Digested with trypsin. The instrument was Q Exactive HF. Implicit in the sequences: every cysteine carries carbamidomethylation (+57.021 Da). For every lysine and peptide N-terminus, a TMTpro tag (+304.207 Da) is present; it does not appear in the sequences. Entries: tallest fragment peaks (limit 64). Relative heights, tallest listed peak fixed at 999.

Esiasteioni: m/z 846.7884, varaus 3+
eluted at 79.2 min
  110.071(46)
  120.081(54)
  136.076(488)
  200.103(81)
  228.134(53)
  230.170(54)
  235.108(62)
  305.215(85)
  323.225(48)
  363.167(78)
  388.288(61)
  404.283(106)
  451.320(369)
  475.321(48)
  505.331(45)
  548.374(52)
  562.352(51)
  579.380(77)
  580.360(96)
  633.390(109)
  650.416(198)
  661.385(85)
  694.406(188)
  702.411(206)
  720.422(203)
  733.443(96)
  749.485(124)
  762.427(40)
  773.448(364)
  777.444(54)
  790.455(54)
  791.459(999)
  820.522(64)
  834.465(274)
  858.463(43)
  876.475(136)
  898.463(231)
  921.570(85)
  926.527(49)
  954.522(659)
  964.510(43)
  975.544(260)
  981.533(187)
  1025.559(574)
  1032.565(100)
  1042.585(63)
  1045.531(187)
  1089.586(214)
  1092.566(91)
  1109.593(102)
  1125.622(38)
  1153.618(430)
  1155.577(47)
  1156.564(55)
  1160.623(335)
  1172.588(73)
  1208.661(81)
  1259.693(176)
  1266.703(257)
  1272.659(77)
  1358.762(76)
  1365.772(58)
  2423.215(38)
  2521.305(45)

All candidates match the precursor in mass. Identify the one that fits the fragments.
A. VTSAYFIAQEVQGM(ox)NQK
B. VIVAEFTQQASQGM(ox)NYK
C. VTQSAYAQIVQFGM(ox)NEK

C
The counts of b and y ions that match are 4 for A, 2 for B and 16 for C.

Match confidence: very strong
Fragment annotation:
* 120.081 = imm(F)
* 136.076 = imm(Y)
* 200.103 = internal AQ
* 228.134 = internal VQ
* 235.108 = internal AY
* 305.215 = intact tag
* 363.167 = internal YAQ
* 404.283 = b1
* 451.320 = y1
* 505.331 = b2
* 562.352 = y2-H2O
* 580.360 = y2
* 633.390 = b3
* 694.406 = y3
* 702.411 = b4-H2O
* 720.422 = b4
* 773.448 = b5-H2O
* 777.444 = y4-CH4SO
* 791.459 = b5
* 834.465 = y5-CH4SO
* 898.463 = y5
* 926.527 = a6
* 954.522 = b6
* 981.533 = y6-CH4SO
* 1025.559 = b7
* 1045.531 = y6
* 1109.593 = y7-CH4SO
* 1125.622 = a8
* 1153.618 = b8
* 1155.577 = y7-H2O
* 1156.564 = y7-NH3
* 1208.661 = y8-CH4SO
* 1266.703 = b9
* 1272.659 = y8
* 1365.772 = b10